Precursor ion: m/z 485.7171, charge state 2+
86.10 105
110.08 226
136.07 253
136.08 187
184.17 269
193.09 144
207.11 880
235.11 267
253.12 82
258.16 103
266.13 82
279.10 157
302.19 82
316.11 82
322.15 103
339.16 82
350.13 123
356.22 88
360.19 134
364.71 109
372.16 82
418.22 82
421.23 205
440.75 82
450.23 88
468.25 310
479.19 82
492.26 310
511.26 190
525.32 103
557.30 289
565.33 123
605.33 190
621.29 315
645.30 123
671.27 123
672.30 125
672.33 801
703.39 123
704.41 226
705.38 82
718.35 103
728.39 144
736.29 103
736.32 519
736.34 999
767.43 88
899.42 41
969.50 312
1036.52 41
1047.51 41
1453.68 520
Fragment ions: y3 421.23; y4 492.26; y5 621.29; y6 736.32; b2 235.11; b3 350.13; y5-64 557.30; y6-64 672.33; a2 207.11
ID: AYDEAVM(+15.99)R, probability 99%
Mods: oxidation on M7
Calculated mass: 969.4226 Da
Error: -3.0 ppm
Intensity explained: 35%
Bonds covered: 4 of 7
Observed mass: 969.420 Da

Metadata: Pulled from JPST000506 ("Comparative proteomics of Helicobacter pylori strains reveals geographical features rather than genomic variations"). Experimental condition: organism: Helicobacter pylori. Digestion of the proteins employed trypsin.